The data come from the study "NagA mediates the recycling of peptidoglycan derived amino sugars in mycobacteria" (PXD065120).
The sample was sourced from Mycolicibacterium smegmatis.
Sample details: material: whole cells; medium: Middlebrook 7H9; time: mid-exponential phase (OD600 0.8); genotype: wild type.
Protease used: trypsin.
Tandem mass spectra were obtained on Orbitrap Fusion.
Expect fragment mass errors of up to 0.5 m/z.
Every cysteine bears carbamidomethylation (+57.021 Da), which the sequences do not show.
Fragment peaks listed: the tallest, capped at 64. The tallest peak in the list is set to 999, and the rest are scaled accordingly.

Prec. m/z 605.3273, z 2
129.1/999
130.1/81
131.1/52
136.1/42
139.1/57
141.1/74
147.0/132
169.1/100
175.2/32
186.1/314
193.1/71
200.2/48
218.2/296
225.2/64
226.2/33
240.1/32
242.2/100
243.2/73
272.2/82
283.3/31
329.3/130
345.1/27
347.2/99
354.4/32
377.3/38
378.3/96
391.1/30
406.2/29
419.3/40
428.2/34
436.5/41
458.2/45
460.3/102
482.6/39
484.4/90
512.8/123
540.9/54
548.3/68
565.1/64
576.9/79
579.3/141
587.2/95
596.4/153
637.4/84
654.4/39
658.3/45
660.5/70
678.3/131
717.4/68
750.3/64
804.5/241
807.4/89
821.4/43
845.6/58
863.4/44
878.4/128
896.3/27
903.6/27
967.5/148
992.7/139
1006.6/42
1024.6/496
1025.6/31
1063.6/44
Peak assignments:
147.0: y1 +K
218.2: y2 +A
347.2: y3 +E
460.3: y4 +I
717.4: y6 +EK
804.5: y7 +S
967.5: y8 +Y
484.4: y8^2+
1024.6: y9 +G
512.8: y9^2+
576.9: y10^2+ +K
186.1: b2 +GK
406.2: b4 +GY
750.3: b7 +SEK
863.4: b8 +I
992.7: b9 +E
1063.6: b10 +A
129.1: y1-H2O
200.2: y2-H2O
329.3: y3-H2O
1006.6: y9-H2O
169.1: b2-NH3
225.2: b3-H2O
845.6: b8-H2O
378.3: a4
596.4: p-H2O^2+
136.1: imm. Y
1025.6: y9 13C
Match: GKGYSEKIEAK
Confidence in the match: secure, 99%
Elemental formula: C53H88N14O18 | Calculated monoisotopic mass: 1208.6401 Da | Precursor error: -0.0 ppm | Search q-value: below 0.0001 | Source protein: 3-hydroxyacyl-CoA dehydrogenase (MSMEG_5720, A0R465) | Precursor neutral mass: 1208.640 Da | Residues whose order the peaks leave open: E6-K7